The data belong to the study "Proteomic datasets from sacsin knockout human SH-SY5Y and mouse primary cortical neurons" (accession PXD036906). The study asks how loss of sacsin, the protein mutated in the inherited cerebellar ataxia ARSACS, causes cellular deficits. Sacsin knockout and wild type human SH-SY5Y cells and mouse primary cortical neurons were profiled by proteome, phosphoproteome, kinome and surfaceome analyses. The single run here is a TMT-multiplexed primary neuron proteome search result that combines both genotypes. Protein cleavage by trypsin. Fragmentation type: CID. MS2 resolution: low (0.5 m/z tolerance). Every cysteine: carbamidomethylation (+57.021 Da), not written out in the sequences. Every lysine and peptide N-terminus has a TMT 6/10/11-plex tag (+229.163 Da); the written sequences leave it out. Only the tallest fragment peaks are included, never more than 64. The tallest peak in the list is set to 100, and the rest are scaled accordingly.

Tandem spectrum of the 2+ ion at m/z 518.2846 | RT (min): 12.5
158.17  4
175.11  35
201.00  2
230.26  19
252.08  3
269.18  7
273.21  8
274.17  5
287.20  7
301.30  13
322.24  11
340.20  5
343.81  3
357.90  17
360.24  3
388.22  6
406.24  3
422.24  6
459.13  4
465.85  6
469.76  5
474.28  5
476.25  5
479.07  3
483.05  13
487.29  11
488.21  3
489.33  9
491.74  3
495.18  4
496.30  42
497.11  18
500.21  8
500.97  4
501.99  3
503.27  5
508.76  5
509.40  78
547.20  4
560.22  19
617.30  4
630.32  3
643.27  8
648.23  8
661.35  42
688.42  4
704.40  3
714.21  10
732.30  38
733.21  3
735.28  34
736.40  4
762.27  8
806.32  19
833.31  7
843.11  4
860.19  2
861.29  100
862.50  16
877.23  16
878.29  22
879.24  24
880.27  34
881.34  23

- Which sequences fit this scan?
  ASTATAER
Probability correct: 0.99

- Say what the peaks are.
    175.11 y1
  476.25 y4
  547.20 y5
  648.23 y6
  735.28 y7
  301.30 b1
  388.22 b2
  489.33 b3
  560.22 b4
  661.35 b5
  732.30 b6
  861.29 b7
  459.13 y4-NH3
  630.32 y6-H2O
  643.27 b5-H2O
  714.21 b6-H2O
  273.21 a1
  360.24 a2
  704.40 a6
  509.40 precursor-H2O++
  733.21 b6 isotope
  736.40 y7 isotope

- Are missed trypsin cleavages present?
  Zero missed sites.